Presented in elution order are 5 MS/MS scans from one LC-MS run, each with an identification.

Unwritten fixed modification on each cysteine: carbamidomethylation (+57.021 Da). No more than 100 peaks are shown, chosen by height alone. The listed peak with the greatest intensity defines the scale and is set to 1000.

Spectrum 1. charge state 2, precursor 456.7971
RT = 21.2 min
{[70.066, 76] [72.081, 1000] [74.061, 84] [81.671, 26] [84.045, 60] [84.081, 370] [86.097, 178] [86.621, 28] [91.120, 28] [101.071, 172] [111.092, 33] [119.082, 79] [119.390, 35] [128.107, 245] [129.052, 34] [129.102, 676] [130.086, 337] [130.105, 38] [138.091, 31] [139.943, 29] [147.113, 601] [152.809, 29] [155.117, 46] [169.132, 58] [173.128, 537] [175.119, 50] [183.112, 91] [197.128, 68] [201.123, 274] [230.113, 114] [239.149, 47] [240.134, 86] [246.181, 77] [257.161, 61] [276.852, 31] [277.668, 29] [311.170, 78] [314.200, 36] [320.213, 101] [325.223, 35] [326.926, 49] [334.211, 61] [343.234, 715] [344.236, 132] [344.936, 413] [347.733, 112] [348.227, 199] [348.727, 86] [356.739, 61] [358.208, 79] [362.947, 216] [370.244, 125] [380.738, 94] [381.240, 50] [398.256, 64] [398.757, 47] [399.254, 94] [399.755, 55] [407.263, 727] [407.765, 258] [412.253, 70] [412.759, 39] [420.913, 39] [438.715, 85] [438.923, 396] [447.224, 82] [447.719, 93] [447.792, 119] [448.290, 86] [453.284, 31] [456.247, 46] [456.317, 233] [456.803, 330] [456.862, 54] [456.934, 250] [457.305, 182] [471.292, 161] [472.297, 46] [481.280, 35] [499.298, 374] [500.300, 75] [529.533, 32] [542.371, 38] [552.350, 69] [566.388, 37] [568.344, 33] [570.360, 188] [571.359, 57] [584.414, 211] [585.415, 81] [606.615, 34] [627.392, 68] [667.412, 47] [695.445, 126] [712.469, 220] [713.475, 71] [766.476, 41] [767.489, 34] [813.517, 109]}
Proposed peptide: VTQKIPVK (0.99)
Monoisotopic mass: 911.5804 Da
Intensity explained: 66%
Precursor neutral mass: 911.580 Da
Fragment matches: 70.066 [imm P], 72.081 [imm V], 74.061 [imm T], 84.045 [imm Q-NH3], 84.081 [imm K-NH3], 86.097 [imm L/I], 101.071 [imm Q], 129.102 [y1-H2O], 130.086 [y1-NH3], 130.105 [y1-H2O M+1], 147.113 [y1], 169.132 [internal-PV-CO], 173.128 [a2], 183.112 [b2-H2O], 197.128 [internal-PV], 201.123 [b2], 230.113 [internal-TQ], 246.181 [y2], 257.161 [internal-QK], 311.170 [b3-H2O], 325.223 [y3-H2O], 334.211 [b6++], 343.234 [y3], 344.236 [y3 M+1], 348.227 [y6-NH3++], 348.727 [y6-NH3++ M+1], 356.739 [y6++], 358.208 [internal-TQK], 370.244 [internal-QKI], 398.256 [y7-H2O++], 398.757 [y7-H2O++ M+1], 407.263 [y7++], 407.765 [y7++ M+1], 447.792 [precursor-H2O++], 448.290 [precursor-H2O++ M+1], 471.292 [internal-TQKI], 472.297 [internal-TQKI M+1], 552.350 [b5-H2O], 570.360 [b5], 571.359 [b5 M+1], 584.414 [y5], 585.415 [y5 M+1], 667.412 [b6], 695.445 [y6-NH3], 712.469 [y6], 713.475 [y6 M+1], 766.476 [b7], 813.517 [y7]

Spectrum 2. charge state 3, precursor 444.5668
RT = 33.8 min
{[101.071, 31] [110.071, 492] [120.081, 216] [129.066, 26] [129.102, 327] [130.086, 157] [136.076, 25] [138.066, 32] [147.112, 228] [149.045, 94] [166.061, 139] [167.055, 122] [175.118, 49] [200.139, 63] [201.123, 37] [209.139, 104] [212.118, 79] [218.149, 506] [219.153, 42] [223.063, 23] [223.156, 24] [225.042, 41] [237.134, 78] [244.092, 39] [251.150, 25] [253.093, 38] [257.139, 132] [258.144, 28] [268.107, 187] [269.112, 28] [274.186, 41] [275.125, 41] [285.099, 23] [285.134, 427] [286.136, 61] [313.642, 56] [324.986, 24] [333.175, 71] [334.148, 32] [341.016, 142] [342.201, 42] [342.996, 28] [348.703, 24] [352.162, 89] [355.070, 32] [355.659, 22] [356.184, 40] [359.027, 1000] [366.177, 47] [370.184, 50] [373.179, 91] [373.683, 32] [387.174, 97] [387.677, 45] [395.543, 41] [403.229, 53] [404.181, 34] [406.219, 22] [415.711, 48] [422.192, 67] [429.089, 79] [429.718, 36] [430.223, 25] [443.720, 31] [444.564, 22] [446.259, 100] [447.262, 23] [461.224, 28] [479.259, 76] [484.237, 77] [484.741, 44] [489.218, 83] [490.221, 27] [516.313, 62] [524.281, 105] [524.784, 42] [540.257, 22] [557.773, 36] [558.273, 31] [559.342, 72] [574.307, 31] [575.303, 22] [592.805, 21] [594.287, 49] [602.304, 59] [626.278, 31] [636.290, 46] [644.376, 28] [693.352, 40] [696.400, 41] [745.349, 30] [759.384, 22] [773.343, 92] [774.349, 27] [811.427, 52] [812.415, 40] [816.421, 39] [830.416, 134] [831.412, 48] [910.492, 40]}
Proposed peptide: FHHVDHLLDAK (0.99)
Monoisotopic mass: 1330.6782 Da
Intensity explained: 52%
Precursor neutral mass: 1330.679 Da
Fragment matches: 110.071 [imm H], 120.081 [imm F], 129.102 [y1-H2O], 130.086 [y1-NH3], 147.112 [y1], 200.139 [y2-H2O], 201.123 [y2-NH3], 218.149 [y2], 219.153 [y2 M+1], 257.139 [a2], 258.144 [a2 M+1], 285.134 [b2], 286.136 [b2 M+1], 333.175 [y3], 342.201 [internal-LLD], 348.703 [y6++], 352.162 [internal-HVD], 366.177 [internal-DHL], 387.174 [b6++], 387.677 [b6++ M+1], 395.543 [y10+++], 404.181 [b3-H2O], 406.219 [y7++], 422.192 [b3], 444.564 [precursor+++], 446.259 [y4], 447.262 [y4 M+1], 479.259 [internal-DHLL], 489.218 [internal-HHVD], 490.221 [internal-HHVD M+1], 524.281 [y9++], 524.784 [y9++ M+1], 557.773 [b9++], 558.273 [b9++ M+1], 559.342 [y5], 592.805 [y10++], 636.290 [b5], 696.400 [y6], 745.349 [a6], 773.343 [b6], 774.349 [b6 M+1], 811.427 [y7], 910.492 [y8]

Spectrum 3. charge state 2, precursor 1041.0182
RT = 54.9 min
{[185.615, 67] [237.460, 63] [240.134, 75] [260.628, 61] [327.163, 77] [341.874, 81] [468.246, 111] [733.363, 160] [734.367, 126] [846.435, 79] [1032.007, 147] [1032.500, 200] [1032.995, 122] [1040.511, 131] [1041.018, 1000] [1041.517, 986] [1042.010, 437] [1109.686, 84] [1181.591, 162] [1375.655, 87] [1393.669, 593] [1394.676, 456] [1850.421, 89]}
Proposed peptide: VSASTNKPDTSFIHQSFSK (0.90)
Monoisotopic mass: 2080.0225 Da
Intensity explained: 89%
Precursor neutral mass: 2080.022 Da
Fragment matches: 240.134 [b3-H2O], 327.163 [b4-H2O], 468.246 [y4], 733.363 [y6], 734.367 [y6 M+1], 846.435 [y7], 1032.007 [precursor-H2O++], 1032.500 [precursor-H2O++ M+1], 1032.995 [precursor-H2O++ M+2], 1041.018 [precursor++], 1041.517 [precursor++ M+1], 1042.010 [precursor++ M+2], 1181.591 [y10], 1375.655 [y12-H2O], 1393.669 [y12], 1394.676 [y12 M+1]

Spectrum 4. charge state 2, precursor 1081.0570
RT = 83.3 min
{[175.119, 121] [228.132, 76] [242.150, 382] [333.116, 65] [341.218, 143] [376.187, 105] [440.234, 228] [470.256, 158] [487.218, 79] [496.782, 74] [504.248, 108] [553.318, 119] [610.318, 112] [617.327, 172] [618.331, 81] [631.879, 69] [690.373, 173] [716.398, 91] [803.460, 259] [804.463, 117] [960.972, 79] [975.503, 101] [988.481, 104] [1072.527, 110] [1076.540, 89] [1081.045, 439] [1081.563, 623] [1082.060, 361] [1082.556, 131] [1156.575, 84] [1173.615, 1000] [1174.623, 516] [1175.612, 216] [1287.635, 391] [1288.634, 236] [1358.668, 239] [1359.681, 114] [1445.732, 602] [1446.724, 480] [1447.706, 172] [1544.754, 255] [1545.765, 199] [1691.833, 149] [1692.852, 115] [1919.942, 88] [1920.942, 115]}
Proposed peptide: IQVEFVSANPTGDLHLGHAR (0.99)
Monoisotopic mass: 2160.1076 Da
Intensity explained: 67%
Precursor neutral mass: 2160.099 Da
Fragment matches: 175.119 [y1], 228.132 [internal-QV], 242.150 [b2], 341.218 [b3], 376.187 [internal-VEF], 440.234 [y4], 470.256 [b4], 553.318 [y5], 617.327 [b5], 618.331 [b5 M+1], 690.373 [y6], 716.398 [b6], 803.460 [y7], 804.463 [y7 M+1], 975.503 [y9], 1072.527 [precursor-NH3++], 1076.540 [y10], 1156.575 [y11-NH3], 1173.615 [y11], 1174.623 [y11 M+1], 1287.635 [y12], 1288.634 [y12 M+1], 1358.668 [b13], 1359.681 [b13 M+1], 1445.732 [y14], 1446.724 [y14 M+1], 1691.833 [y16], 1919.942 [y18], 1920.942 [y18 M+1]

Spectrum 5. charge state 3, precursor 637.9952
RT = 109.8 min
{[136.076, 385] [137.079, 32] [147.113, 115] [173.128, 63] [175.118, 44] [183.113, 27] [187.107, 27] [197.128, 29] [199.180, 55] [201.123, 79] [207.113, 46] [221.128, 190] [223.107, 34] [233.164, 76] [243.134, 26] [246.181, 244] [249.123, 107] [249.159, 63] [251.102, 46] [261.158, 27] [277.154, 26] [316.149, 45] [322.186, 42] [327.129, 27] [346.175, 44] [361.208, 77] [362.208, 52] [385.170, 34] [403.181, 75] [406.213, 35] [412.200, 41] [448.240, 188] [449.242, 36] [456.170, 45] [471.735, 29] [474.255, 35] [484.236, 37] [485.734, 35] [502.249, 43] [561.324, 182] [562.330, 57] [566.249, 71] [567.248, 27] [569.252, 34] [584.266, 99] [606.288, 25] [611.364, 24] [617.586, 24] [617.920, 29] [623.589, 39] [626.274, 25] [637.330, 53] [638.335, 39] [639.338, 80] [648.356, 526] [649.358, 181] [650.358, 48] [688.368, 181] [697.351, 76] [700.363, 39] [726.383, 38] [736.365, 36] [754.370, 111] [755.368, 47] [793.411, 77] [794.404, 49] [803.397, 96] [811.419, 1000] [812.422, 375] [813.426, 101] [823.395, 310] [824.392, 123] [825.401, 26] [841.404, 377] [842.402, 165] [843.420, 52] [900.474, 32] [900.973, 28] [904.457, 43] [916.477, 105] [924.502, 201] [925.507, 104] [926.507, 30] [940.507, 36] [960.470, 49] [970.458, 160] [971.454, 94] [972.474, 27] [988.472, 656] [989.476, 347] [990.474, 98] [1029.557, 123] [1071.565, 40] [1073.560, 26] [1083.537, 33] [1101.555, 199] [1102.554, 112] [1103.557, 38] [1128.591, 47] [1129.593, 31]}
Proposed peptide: KPNDELGSFIYSLSDVK (0.99)
Monoisotopic mass: 1910.9626 Da
Intensity explained: 79%
Precursor neutral mass: 1910.964 Da
Fragment matches: 136.076 [imm Y], 137.079 [imm Y M+1], 147.113 [y1], 173.128 [internal-SL-CO], 183.113 [internal-SL-H2O], 201.123 [internal-SL], 223.107 [internal-YS-CO], 233.164 [internal-FI-CO], 243.134 [internal-EL], 246.181 [y2], 249.159 [internal-IY-CO], 251.102 [internal-YS], 261.158 [internal-FI], 277.154 [internal-IY], 316.149 [internal-LSD], 322.186 [b3-H2O], 327.129 [internal-PND], 361.208 [y3], 403.181 [internal-SLSD], 406.213 [y7++], 412.200 [b8-H2O++], 448.240 [y4], 449.242 [y4 M+1], 456.170 [internal-PNDE], 485.734 [b9-H2O++], 561.324 [y5], 562.330 [y5 M+1], 569.252 [internal-PNDEL], 584.266 [b5], 626.274 [internal-PNDELG], 648.356 [y6], 649.358 [y6 M+1], 650.358 [y6 M+2], 697.351 [b6], 736.365 [b7-H2O], 754.370 [b7], 755.368 [b7 M+1], 793.411 [y7-H2O], 811.419 [y7], 812.422 [y7 M+1], 813.426 [y7 M+2], 823.395 [b8-H2O], 824.392 [b8-H2O M+1], 825.401 [b8-H2O M+2], 841.404 [b8], 842.402 [b8 M+1], 924.502 [y8], 925.507 [y8 M+1], 926.507 [y8 M+2], 960.470 [a9], 970.458 [b9-H2O], 971.454 [b9-H2O M+1], 988.472 [b9], 989.476 [b9 M+1], 990.474 [b9 M+2], 1071.565 [y9], 1073.560 [a10], 1083.537 [b10-H2O], 1101.555 [b10], 1102.554 [b10 M+1], 1103.557 [b10 M+2]

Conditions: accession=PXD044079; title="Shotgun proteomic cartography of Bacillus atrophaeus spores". Species of origin: Bacillus atrophaeus ATCC 9372. Sample details: strain: ATCC 9372; material: spores; extract: SDS-PAGE single band, trypsin digest. The peptides come from proteins digested with trypsin. The instrument in this experiment was Q Exactive HF.